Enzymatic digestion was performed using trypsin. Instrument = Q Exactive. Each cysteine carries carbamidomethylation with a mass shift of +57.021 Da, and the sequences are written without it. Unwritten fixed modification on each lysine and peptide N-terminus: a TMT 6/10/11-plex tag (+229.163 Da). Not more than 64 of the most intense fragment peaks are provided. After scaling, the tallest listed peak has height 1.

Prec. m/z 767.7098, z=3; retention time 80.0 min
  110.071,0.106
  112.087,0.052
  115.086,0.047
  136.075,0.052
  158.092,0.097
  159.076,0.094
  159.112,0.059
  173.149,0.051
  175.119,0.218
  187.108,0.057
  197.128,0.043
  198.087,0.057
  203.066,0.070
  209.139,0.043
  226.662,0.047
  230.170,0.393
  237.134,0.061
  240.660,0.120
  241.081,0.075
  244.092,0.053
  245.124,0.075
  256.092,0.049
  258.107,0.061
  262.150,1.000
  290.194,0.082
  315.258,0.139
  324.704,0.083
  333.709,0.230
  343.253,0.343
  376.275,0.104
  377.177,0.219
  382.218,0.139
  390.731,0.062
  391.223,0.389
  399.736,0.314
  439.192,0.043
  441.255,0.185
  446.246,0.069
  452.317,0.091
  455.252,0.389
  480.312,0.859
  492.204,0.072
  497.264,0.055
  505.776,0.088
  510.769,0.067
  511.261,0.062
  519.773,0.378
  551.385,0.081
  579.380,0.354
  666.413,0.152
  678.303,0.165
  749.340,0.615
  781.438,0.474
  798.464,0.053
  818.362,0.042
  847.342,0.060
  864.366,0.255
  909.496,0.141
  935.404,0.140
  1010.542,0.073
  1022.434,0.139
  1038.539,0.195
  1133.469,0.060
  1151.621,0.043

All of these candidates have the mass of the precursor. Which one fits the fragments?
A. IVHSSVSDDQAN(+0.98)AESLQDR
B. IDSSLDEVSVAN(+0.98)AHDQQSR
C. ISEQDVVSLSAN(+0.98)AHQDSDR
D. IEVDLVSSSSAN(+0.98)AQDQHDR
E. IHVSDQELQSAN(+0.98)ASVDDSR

Candidate E, IHVSDQELQSAN(+0.98)ASVDDSR. Matched b and y ions: 7 for A, 3 for B, 4 for C, 2 for D and 24 for E.

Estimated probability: 99%
Annotation: 110.071 = imm. H | 112.087 = imm. R-NH3 | 158.092 = y1-NH3 | 159.076 = SA internal | 159.112 = VS-CO internal | 175.119 = y1 | 187.108 = VS internal | 203.066 = SD internal | 209.139 = HV-CO internal | 230.170 = tag ion | 237.134 = HV internal | 240.660 = b2²⁺ | 244.092 = DQ internal | 245.124 = y2-NH3 | 258.107 = QE internal | 262.150 = y2 | 290.194 = b3²⁺ | 315.258 = a1 | 324.704 = b4-H2O²⁺ | 333.709 = b4²⁺ | 343.253 = b1 | 377.177 = y3 | 382.218 = b5-H2O²⁺ | 391.223 = b5²⁺ | 439.192 = HVSD internal | 446.246 = b6-H2O²⁺ | 452.317 = a2 | 455.252 = b6²⁺ | 480.312 = b2 | 492.204 = y4 | 510.769 = b7-H2O²⁺ | 511.261 = b7-NH3²⁺ | 519.773 = b7²⁺ | 551.385 = a3 | 579.380 = b3 | 666.413 = b4 | 678.303 = y6 | 749.340 = y7 | 781.438 = b5 | 818.362 = y15²⁺ | 847.342 = y8-NH3 | 864.366 = y8 | 909.496 = b6 | 935.404 = y9 | 1010.542 = a7 | 1022.434 = y10 | 1038.539 = b7 | 1133.469 = y11-NH3 | 1151.621 = b8